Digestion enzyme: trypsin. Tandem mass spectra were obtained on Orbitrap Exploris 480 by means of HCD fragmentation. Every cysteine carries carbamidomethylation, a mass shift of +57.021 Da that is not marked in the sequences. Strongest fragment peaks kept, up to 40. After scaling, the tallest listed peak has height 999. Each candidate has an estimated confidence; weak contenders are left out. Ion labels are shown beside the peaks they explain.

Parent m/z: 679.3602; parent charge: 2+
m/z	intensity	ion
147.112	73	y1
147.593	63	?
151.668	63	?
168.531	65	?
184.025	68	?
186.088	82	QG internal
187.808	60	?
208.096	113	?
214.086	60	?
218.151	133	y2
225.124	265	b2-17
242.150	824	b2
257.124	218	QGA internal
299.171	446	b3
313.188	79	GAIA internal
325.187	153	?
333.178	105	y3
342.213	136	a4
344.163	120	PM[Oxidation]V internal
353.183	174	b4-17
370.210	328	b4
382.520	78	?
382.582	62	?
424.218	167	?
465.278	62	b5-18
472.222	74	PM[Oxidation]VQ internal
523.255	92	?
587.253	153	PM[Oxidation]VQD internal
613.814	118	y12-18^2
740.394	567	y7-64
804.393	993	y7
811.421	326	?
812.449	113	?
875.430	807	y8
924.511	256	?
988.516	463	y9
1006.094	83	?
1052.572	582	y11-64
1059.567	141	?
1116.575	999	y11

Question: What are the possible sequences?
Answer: LQGAIAPM[Oxidation]VQDAK
Conf.: near certain

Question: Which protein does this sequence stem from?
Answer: Vinculin (RvY_00232, A0A1D1UCH8, Ramazzottius varieornatus), residues 683 to 695.

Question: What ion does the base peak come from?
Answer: m/z 1116.575, ion y11, the last 11 residues (GAIAPMVQDAK), charge 1+.